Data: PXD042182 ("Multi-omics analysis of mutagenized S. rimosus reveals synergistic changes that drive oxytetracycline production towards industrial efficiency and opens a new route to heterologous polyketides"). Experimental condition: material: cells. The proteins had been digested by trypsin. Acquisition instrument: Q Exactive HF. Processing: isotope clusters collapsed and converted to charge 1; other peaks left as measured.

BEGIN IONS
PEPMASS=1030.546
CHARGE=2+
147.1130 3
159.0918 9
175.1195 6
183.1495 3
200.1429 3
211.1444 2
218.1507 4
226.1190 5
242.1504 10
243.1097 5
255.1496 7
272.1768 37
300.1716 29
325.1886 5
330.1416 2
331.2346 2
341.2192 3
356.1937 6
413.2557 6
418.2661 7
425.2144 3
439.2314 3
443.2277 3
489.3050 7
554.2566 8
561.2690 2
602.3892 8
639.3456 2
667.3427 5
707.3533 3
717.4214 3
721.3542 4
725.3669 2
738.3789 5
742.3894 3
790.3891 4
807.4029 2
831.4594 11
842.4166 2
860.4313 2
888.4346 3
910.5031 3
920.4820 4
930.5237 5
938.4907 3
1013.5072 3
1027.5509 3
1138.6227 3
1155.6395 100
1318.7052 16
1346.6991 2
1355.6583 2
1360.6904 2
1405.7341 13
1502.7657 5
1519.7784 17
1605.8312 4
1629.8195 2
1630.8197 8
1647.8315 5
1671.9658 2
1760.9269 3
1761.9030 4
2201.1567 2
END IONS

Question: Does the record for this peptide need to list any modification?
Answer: No reportable modification.

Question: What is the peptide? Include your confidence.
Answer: WILQNSYPQVNDLASLAK
Confidence: very high
Not ruled out: nothing close

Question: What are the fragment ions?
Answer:
mz,ion
1155.64,y11
272.18,a2
300.17,b2
1519.78,y14
1318.71,y12
1405.73,y13
831.46,y8
242.15,int(LQ)
159.09,immonium W
554.26,int(PQVND)
602.39,y6
1630.82,y15-NH3
418.27,y4
489.31,y5
413.26,b3
356.19,int(LQN)
226.12,int(PQ)
243.11,int(QN)
325.19,int(PQV)
930.52,y9
1647.83,y15
667.34,int(PQVNDL)
218.15,y2
717.42,y7
1138.62,y11-NH3
888.43,b7-NH3
443.23,int(LQNS)
439.23,int(PQVN)
147.11,y1
742.39,b6
1760.93,y16
1629.82,y15-H2O
725.37,b6-NH3
331.23,y3
330.14,int(QNS)

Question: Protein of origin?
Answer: TQXA domain-containing protein (SRIMR7_26685, A0ABY3Z6I0), residues 122 to 139.

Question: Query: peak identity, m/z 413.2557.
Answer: Ion b3 is the peak at m/z 413.2557: the first 3 residues (WIL), charge 1+.

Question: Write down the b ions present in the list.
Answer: b2, b3 and b6.

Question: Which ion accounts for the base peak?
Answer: m/z: 1155.6395 | Ion: y11 | Description: the last 11 residues (PQVNDLASLAK), charge 1+